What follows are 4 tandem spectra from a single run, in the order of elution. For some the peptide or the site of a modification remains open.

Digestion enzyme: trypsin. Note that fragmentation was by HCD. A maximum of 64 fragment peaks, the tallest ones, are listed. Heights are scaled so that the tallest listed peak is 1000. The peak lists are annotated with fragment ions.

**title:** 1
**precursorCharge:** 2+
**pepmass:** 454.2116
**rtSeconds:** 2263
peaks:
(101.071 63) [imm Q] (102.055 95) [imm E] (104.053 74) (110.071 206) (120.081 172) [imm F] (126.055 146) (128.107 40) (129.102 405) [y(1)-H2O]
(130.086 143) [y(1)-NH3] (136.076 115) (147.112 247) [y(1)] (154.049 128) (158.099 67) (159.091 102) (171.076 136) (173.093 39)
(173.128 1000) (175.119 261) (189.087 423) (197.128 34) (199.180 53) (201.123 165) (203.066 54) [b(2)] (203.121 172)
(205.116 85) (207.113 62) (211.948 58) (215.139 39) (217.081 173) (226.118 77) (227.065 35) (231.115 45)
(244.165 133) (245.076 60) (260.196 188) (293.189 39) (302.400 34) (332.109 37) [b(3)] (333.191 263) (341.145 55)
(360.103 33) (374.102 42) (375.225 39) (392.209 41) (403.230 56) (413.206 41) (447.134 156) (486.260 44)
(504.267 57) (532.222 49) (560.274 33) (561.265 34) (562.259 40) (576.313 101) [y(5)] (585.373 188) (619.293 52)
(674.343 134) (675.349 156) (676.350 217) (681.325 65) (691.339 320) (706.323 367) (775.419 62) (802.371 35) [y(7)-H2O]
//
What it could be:
1) SDEPFQGK	possible, 60%

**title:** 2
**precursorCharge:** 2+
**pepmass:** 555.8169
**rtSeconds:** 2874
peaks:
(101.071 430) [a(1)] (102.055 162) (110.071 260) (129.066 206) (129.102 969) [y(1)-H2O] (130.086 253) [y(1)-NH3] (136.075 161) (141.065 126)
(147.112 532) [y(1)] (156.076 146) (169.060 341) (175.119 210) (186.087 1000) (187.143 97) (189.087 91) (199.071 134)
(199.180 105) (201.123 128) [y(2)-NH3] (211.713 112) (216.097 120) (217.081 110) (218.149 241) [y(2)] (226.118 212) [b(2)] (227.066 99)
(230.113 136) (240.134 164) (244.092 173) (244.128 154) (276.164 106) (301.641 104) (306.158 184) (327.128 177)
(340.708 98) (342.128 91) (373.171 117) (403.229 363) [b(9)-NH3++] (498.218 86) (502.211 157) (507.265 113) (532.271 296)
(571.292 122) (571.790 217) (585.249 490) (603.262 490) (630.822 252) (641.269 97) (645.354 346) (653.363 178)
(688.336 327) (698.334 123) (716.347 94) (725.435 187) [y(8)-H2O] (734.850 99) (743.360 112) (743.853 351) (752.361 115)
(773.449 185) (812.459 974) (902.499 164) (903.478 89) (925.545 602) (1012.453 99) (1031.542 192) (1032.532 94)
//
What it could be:
1) QPAASAAKPAAK	possible, 55%
2) GVGATKPPAGGAK	unlikely, 15%
The evidence is split between these peptides.
Likely interfering peptide: DKEETIQDTQEEKLEGGAAK (4+), giving 244.128 [b(2)], 373.171 [b(3)], 502.211 [b(4)], 532.271 [y(6)], 603.262 [b(5)], 645.354 [y(7)], 716.347 [b(6)], 773.449 [y(8)], 902.499 [y(9)], 1031.542 [y(10)]

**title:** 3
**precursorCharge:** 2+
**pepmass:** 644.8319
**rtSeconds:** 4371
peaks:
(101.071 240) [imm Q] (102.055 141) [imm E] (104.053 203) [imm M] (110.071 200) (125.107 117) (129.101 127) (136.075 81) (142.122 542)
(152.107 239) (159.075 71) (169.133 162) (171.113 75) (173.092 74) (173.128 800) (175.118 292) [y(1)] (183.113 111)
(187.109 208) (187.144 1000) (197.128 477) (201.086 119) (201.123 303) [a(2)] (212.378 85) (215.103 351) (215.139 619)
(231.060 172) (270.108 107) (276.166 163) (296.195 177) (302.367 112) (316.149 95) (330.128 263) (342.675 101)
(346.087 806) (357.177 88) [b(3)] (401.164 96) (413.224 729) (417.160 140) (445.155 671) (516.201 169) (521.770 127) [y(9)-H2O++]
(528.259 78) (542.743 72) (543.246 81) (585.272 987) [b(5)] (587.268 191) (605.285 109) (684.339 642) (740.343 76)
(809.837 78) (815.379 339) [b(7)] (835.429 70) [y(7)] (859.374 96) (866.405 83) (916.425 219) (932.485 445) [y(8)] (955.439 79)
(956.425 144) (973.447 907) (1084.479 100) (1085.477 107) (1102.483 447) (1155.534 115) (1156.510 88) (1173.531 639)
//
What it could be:
1) LDQPMTEIVSR	likely, 80%
Likely interfering peptide: LTVDDDVAEGTMVGDHTR (3+), giving 215.139 [b(2)], 276.166 [y(2)], 413.224 [y(3)], 528.259 [y(4)], 684.339 [y(6)], 916.425 [y(8)], 973.447 [y(9)], 1102.483 [y(10)], 1173.531 [y(11)]

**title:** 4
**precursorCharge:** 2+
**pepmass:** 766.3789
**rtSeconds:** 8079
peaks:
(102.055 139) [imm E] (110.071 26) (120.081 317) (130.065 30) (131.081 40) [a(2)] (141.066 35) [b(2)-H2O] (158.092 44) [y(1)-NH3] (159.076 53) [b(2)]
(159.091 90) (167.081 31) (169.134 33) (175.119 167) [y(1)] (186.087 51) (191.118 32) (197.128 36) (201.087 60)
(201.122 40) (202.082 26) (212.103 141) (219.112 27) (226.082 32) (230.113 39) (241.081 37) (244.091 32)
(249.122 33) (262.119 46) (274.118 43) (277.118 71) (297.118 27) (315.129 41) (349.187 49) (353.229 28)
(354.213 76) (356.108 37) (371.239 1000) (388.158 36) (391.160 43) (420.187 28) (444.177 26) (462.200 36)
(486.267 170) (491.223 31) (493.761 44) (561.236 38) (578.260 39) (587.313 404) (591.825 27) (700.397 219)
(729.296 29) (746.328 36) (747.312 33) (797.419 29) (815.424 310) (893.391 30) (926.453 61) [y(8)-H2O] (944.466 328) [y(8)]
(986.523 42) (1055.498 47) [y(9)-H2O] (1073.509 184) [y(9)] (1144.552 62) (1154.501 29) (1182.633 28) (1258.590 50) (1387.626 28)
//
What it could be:
1) TGDKGEQDAEGRLR	probable, 85%
Precursor error: +3.0 ppm
Order not fixed by the main ion series: T1-G2, D3-G5, Q7-L13